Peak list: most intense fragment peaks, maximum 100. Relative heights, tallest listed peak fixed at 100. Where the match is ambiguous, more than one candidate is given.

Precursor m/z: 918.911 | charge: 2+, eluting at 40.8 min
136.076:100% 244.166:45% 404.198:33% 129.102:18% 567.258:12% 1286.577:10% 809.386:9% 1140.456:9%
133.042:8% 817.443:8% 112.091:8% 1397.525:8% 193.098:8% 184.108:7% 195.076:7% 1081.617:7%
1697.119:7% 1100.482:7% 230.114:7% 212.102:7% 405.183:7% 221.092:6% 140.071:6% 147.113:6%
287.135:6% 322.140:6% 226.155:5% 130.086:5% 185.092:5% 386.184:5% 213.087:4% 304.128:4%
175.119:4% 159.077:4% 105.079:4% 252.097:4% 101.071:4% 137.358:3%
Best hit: QTGYTGEAGYEIYC[Carbamidomethyl]PK
ID confidence: very strong, 99%
Formula: C81H117N19O28S
Intensity explained: 78%
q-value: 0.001
From protein: aminomethyltransferase (gcvT, S5ZVJ4)
Protein positions: 184-199
Precursor neutral mass: 1835.807 Da
Termini: one end was not made by the enzyme
Residues whose order the peaks leave open: Q1-T2, Y4-T5, G6-Y10, E11-I12
What each peak is:
101.071  a1
129.102  y1-H2O
130.086  y1-NH3
133.042  imm. C(cam)
136.076  imm. Y
147.113  y1
159.077  TG internal
193.098  GY-CO internal
212.102  b2-H2O
213.087  b2-NH3
221.092  GY internal
226.155  y2-H2O
230.114  b2
244.166  y2
287.135  b3
304.128  TGY-H2O internal
322.140  TGY internal
386.184  y3-H2O
404.198  y3
567.258  y4
809.386  y6
1140.456  b11-NH3
1286.577  y11

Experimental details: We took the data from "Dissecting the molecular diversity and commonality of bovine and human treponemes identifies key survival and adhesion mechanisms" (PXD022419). Experimental condition: organism: Treponema pedis; material: cell pellet. Protein digestion was performed with trypsin. Source instrument: Q Exactive.